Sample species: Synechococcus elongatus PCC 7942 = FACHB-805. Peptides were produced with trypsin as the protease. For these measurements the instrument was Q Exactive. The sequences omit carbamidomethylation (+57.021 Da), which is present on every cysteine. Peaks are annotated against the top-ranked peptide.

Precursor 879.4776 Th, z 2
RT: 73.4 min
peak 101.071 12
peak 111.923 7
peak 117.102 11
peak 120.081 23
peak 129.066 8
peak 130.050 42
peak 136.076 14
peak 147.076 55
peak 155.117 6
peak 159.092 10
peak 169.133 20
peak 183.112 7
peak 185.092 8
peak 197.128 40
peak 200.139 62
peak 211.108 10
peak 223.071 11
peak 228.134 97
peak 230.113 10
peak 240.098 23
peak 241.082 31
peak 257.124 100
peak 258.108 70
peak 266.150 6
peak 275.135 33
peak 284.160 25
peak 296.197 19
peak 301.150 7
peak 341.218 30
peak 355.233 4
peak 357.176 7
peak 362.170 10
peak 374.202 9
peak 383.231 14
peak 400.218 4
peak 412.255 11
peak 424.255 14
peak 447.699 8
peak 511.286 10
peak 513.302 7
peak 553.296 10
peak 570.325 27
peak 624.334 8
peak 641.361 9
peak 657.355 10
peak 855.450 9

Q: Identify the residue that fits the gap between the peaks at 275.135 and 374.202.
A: That is a gap of 99.067, so it matches valine (V) (residue mass 99.068).

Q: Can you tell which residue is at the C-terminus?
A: Q, glutamine.

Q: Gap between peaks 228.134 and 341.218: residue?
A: Between the peaks lies a gap of 113.084, matching leucine or isoleucine (L/I), for which the residue mass is 113.084.

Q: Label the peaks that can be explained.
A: 147.076 is y1 +Q, 275.135 is y2 +Q, 374.202 is y3 +V, 657.355 is y6 +SPV, 228.134 is b2 +NI, 341.218 is b3 +L, 412.255 is b4 +A, 513.302 is b5 +T, 570.325 is b6 +G, 641.361 is b7 +A, 855.450 is b9 +VD, 129.066 is y1-H2O, 130.050 is y1-NH3, 257.124 is y2-H2O, 258.108 is y2-NH3, 357.176 is y3-NH3, 211.108 is b2-NH3, 553.296 is b6-NH3, 624.334 is b7-NH3, 200.139 is a2, 169.133 is int(PV-CO), 185.092 is int(SP), 197.128 is int(PV), 230.113 is int(ATG), 266.150 is int(VSP-H2O), 284.160 is int(VSP), 296.197 is int(PVV), 301.150 is int(ATGA), 362.170 is int(VDF), 383.231 is int(VSPV), 424.255 is int(PVVQ), 101.071 is immonium Q, 120.081 is immonium F

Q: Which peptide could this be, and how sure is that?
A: NILATGAVDFVSPVVQQ, probability 0.99

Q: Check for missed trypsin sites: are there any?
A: No missed cleavages.